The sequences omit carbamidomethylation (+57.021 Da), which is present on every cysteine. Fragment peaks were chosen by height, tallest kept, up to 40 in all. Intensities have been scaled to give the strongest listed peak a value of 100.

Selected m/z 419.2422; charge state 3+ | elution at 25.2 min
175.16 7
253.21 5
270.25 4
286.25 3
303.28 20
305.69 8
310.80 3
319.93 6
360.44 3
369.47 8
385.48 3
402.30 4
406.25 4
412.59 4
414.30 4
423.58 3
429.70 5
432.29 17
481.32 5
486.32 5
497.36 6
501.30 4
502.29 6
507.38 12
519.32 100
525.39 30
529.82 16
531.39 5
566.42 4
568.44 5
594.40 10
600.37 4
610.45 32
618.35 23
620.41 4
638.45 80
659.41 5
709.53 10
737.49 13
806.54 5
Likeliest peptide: LRPGTLVSEGAR
Probability: 0.99
Other possibilities: n/a
Formula: C53H94N18O17; Share of listed intensity explained: 75%; Order not fixed by the main ion series: L1-R2, P3-T5, G10-A11
Peaks accounted for: y1 (175.16); b2-NH3 (253.21); b2 (270.25); y3-NH3 (286.25); y3 (303.28); b6-H2O^2 (310.80); b6^2 (319.93); b7^2 (369.47); b4-H2O (406.25); y4-H2O (414.30); y4 (432.29); y5-H2O (501.30); y5-NH3 (502.29); b5-H2O (507.38); y5 (519.32); b5 (525.39); y6-H2O (600.37); y6 (618.35); b6-H2O (620.41); b6 (638.45); a7 (709.53); b7 (737.49); b8-H2O (806.54)

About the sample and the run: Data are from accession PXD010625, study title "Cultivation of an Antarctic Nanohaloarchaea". Sample conditions: run type: fraction series; organism: Candidatus Nanohaloarchaeum antarcticus with Halorubrum lacusprofundi (enrichment co-culture); material: cells (whole cell protein extract); extract: SDS-PAGE gel slice, in-gel trypsin digest; fraction: gel slice 52-95 kDa. Cleavage enzyme: trypsin. The data come from Orbitrap Fusion Lumos. Low-resolution MS/MS; allow 0.5 m/z on fragment masses.